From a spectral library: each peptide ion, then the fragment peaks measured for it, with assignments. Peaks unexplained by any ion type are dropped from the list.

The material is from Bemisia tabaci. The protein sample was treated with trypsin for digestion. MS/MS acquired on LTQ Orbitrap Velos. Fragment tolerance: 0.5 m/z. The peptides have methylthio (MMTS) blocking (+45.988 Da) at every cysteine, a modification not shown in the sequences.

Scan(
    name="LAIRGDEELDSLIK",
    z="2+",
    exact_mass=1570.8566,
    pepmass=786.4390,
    mz=np.array([460.4,626.4,688.4,737.4,738.3,739.3,755.4,756.2,777.2,817.4,884.4,946.5,997.4,998.4,1061.6,1112.4,1113.4,1118.4,1181.4,1199.4,1200.5,1312.5,1313.5,1425.5,1426.6]),
    int=np.array([62,30,14,11,88,25,22,13,50,25,41,24,16,11,9,100,50,13,22,28,21,57,37,45,37]),
    ion=["y4","b6","y6","b7-H2O","b7-NH3","b7-NH3 isotope","b7","b7 isotope","prec-H2O(2+)","y7","b8","y8","b9","b9 isotope","y9","b10","b10 isotope","y10","b11-H2O","b11","b11 isotope","b12","b12 isotope","b13","b13 isotope"]
)
Estimated probability: 0.99